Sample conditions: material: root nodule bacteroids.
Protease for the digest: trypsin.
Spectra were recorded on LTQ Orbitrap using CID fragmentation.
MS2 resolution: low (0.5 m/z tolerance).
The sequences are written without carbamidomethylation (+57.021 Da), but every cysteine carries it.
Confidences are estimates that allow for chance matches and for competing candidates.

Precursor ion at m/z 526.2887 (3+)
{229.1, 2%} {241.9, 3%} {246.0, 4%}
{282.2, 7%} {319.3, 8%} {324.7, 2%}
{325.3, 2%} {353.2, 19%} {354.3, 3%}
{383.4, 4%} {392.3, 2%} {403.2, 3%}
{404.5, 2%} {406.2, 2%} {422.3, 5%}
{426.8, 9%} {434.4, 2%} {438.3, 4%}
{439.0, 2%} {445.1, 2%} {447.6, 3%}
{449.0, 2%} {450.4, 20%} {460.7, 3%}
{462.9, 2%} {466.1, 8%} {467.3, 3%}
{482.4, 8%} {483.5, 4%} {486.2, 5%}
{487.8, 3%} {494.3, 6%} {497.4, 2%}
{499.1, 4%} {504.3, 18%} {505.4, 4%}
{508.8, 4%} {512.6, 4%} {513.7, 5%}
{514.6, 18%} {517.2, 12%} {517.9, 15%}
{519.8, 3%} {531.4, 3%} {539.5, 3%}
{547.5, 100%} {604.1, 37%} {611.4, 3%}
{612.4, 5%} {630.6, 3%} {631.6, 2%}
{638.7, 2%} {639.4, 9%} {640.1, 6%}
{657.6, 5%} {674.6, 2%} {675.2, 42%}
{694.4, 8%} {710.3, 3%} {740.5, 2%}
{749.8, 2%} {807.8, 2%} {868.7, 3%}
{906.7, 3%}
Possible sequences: {"EVAALPKQEEVHAR": 0.99}
PTMs: none | Formula: C68H113N21O22 | Monoisotopic mass: 1575.8369 Da | Intensity explained: 54% | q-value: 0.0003 | Observed mass: 1575.844 Da
Annotation:
* 547.5 = y9(2+)
* 675.2 = y12(2+)
* 604.1 = y10(2+)
* 450.4 = y12(3+)
* 353.2 = b4-H2O
* 426.8 = y11(3+)
* 639.4 = y11(2+)
* 466.1 = b5-H2O
* 482.4 = y4
* 467.3 = b5-H2O M+1
* 354.3 = b4-H2O M+1
* 611.4 = y5